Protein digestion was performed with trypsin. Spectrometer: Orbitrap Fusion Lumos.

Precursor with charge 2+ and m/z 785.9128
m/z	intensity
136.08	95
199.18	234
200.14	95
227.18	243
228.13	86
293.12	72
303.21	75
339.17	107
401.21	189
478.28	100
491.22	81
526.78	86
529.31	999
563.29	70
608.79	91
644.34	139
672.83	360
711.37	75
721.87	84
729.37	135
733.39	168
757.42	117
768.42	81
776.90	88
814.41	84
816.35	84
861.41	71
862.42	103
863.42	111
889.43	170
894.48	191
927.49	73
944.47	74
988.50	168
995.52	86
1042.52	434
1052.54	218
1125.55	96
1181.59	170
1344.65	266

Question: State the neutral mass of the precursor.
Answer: 1569.811 Da; that is (m/z − 1.00728) times 2.

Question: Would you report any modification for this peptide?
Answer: No modification to report.

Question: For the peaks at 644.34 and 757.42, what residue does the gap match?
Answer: For a gap of 113.08, the match is leucine or isoleucine (L/I), with residue mass 113.08.

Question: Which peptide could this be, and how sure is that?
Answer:
- ILYEGTHLDPERK (prob. 99%)

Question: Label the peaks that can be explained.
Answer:
136.08	imm(Y)
199.18	a2
227.18	b2
293.12	internal YE
303.21	y2
526.78	y9++
529.31	y4
644.34	y5
672.83	y11++
729.37	y12++
757.42	y6
776.90	precursor-H2O++
814.41	b7
894.48	y7
927.49	b8
995.52	y8
1042.52	b9
1052.54	y9
1181.59	y10
1344.65	y11

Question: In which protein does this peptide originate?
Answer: Cytochrome c oxidase assembly protein COX20, mitochondrial (COX20, Q5RI15), residues 99 to 111.

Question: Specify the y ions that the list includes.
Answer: y2, y4, y5, y6, y7, y8, y9, y10, y11 and y12.